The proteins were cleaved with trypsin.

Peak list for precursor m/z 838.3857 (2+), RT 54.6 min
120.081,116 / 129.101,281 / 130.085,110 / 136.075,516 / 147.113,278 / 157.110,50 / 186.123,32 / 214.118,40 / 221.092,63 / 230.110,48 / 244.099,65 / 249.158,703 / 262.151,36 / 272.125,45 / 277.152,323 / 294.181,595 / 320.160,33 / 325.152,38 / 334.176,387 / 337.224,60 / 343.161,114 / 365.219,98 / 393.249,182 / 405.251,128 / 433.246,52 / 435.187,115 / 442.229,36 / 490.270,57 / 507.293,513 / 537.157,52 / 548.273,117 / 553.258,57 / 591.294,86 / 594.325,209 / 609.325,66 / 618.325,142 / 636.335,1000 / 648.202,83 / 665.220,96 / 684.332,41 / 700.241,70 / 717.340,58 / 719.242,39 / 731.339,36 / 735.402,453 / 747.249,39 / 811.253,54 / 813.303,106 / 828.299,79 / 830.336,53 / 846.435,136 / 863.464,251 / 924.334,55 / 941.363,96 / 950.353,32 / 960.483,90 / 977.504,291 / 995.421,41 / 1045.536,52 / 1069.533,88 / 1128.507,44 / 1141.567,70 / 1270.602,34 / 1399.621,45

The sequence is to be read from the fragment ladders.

Neutral precursor mass: 1674.757 Da, from m/z 838.3857 at charge 2+.

y series (read from the C-terminus; start 19.018, water plus a proton):
y1 147.113: +128.095 = K
y2 294.181: +147.068 = F
y3 393.249: +99.068 = V
y4 507.293: +114.044 = N
y5 636.335: +129.042 = E
y6 735.402: +99.067 = V
y7 863.464: +128.062 = Q
y8 977.504: +114.040 = N
y9 1128.507: +151.003 = C(+47.98)
y ion 1399.621: +271.114 = a gap (could be D + R, in either order)
From the end of the y ladder to the whole peptide (MH+): 276.14 = a gap (could be L/I + Y, in either order)

Stepping through the b ions from the N-terminus, beginning from a proton (1.007):
b2 277.152: +276.145 = a gap (could be L/I + Y, in either order)
b3 334.176: +57.024 = G
b4 433.246: +99.070 = V
b5 548.273: +115.027 = D
b ion 813.303: +265.030 = an unread stretch
b ion 941.363: +128.060 = Q

These singly charged ions give only part of the sequence: <gap 276.145>GVDC[+47.9847]NQVENVFK.

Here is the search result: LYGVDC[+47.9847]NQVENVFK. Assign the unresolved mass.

276.145 Da is LY, whose residues add up to 276.147.
Total: 1674.756 Da calculated, 1674.757 Da from the precursor.

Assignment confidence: 0.90
Matched peaks:
636.335 → y5
249.158 → a2
294.181 → y2
136.075 → Y immonium
507.293 → y4
735.402 → y6
334.176 → b3
277.152 → b2
977.504 → y8
129.101 → y1-H2O
147.113 → y1
863.464 → y7
393.249 → y3
618.325 → y5-H2O
846.435 → y7-NH3
405.251 → a4
548.273 → b5
120.081 → F immonium
435.187 → int(YGVD)
343.161 → int(VEN)
130.085 → y1-NH3
813.303 → b7
941.363 → b8
960.483 → y8-NH3
221.092 → int(YG)
490.270 → y4-NH3
924.334 → b8-NH3
433.246 → b4
1399.621 → y12
272.125 → int(GVD)
1128.507 → y9
214.118 → int(NV)
325.152 → int(VEN-H2O)
442.229 → int(VENV)
320.160 → int(YGV)
186.123 → int(NV-CO)